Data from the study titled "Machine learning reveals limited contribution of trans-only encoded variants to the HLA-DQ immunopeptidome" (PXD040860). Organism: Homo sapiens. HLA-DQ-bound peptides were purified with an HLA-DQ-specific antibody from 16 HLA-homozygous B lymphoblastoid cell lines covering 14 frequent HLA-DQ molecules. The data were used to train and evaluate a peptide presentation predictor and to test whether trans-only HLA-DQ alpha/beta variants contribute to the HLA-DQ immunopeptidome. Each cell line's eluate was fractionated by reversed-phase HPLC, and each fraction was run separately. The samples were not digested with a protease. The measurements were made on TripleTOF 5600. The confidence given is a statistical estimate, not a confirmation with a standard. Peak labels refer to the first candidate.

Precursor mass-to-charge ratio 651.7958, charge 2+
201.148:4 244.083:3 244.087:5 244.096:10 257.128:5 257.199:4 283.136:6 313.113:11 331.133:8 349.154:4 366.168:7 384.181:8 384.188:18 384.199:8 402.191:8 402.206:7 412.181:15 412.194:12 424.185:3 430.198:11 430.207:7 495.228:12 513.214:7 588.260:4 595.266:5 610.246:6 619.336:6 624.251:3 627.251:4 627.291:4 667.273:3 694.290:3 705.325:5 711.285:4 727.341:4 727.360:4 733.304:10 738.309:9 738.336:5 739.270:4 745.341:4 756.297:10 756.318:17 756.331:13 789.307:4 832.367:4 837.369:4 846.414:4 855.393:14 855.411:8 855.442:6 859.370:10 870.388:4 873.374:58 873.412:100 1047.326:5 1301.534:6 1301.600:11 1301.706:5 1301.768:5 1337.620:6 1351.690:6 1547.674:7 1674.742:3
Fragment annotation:
705.325	y6
873.412	y8 +PA
244.096	b3 +GAD
331.133	b4 +S
430.198	b5 +V
855.393	y8-H2O
313.113	b4-H2O
412.181	b5-H2O
402.206	a5
384.199	int PANT
627.291	int PANTEN
Suggested sequence: GADSVPANTENEV 0.90
PTMs: none
Elemental formula: C52H83N15O24
Monoisotopic mass: 1301.5735 Da
Intensity explained: 33%
Bond coverage: 4 of 12
Organism: Homo sapiens